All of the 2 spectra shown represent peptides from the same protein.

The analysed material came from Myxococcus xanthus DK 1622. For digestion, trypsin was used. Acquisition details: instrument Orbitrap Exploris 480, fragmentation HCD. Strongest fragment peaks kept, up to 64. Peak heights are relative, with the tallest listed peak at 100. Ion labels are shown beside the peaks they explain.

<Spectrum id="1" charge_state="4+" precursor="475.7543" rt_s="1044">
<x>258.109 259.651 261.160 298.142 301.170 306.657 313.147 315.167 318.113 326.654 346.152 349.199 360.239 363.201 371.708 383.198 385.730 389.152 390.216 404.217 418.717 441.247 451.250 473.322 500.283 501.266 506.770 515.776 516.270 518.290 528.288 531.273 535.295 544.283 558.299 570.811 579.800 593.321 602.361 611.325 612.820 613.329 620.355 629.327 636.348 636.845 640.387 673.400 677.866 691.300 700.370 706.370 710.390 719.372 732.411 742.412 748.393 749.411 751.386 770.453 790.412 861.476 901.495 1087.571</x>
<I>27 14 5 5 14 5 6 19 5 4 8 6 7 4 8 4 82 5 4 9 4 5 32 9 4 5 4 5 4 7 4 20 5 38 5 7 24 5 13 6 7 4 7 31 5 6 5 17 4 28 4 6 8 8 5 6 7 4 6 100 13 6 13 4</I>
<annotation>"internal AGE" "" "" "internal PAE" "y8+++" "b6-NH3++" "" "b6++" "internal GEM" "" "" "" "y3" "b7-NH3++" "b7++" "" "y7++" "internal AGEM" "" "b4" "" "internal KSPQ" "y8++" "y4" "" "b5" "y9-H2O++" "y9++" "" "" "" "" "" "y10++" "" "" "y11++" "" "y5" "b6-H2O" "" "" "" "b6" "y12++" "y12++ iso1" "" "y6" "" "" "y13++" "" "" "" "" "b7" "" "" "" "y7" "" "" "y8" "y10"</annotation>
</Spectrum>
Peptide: TSKSPQLAGEMPAELKGR (confidence 99%)

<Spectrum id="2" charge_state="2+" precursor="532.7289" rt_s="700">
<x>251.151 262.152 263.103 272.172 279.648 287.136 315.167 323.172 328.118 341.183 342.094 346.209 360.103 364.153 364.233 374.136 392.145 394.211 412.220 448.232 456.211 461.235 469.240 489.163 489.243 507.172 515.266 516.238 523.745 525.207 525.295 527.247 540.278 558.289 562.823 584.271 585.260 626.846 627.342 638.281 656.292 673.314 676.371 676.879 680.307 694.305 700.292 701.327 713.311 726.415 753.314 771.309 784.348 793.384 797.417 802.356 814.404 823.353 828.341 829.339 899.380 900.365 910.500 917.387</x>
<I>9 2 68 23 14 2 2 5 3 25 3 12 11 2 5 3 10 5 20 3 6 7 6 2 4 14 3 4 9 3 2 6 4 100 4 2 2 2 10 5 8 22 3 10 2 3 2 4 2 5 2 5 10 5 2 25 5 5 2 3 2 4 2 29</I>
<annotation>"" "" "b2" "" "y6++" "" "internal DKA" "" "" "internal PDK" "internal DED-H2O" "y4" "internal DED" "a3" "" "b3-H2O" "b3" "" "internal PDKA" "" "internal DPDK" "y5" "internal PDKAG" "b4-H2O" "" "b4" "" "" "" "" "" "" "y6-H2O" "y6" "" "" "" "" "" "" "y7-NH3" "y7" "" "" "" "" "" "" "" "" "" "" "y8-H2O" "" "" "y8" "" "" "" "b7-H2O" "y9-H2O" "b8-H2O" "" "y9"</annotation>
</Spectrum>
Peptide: FDEDPDKAGA (confidence 99%)

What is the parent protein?
Phosphoribosyl transferase domain protein (MXAN_1075, Q1DDD8).

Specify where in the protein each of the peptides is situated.
TSKSPQLAGEMPAELKGR (151-168), FDEDPDKAGA (238-247).

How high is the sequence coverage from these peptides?
Together they cover 28 out of 247 residues (11%).